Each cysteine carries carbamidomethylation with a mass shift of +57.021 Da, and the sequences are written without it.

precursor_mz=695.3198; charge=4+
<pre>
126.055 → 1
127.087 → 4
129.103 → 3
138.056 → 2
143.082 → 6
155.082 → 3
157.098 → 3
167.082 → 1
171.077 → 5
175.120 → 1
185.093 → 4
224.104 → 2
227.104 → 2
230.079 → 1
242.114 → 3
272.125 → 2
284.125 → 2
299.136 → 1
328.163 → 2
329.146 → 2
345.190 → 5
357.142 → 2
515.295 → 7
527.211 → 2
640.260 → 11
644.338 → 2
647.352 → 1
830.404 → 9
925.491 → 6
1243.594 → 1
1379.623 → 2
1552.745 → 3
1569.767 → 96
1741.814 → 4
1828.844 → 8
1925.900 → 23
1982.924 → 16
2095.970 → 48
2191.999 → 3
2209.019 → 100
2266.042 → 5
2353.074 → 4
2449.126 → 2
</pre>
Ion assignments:
y22 2209.019
y15 1569.767
y21 2095.970
y19 1925.900
y20 1982.924
y8 830.404
y18 1828.844
y5 515.295
int. GP[+15.9949]-CO 143.082
int. GP[+15.9949] 171.077
y3 345.190
y23 2266.042
y17 1741.814
y24 2353.074
int. GP-CO 127.087
int. PS 185.093
int. GP 155.082
y15-NH3 1552.745
int. GPS 242.114
y22-NH3 2191.999
int. VG 157.098
int. VG-CO 129.103
y6 644.338
int. GPS-H2O 224.104
int. PSGD 357.142
int. P[+15.9949]GPSGD 527.211
y3-NH3 328.163
b4 329.146
int. P[+15.9949]P[+15.9949] 227.104
int. GP[+15.9949]P[+15.9949] 284.125
b3 272.125
y12 1243.594
int. PS-H2O 167.082
int. GPSG 299.136
y1 175.120
Call: GDVGPSGP[+15.9949]P[+15.9949]GPSGDP[+15.9949]GRP[+15.9949]GKDGEEGLP[+15.9949]GR (70%)
Neutral mass: 2777.250 Da

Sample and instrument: The sample analysed here came from Exaiptasia diaphana. Sample conditions: material: whole anemones; extract: TiO2 phosphopeptide enrichment after high pH fractionation. The digest was prepared with trypsin. Processing: isotope clusters collapsed and converted to charge 1; other peaks left as measured.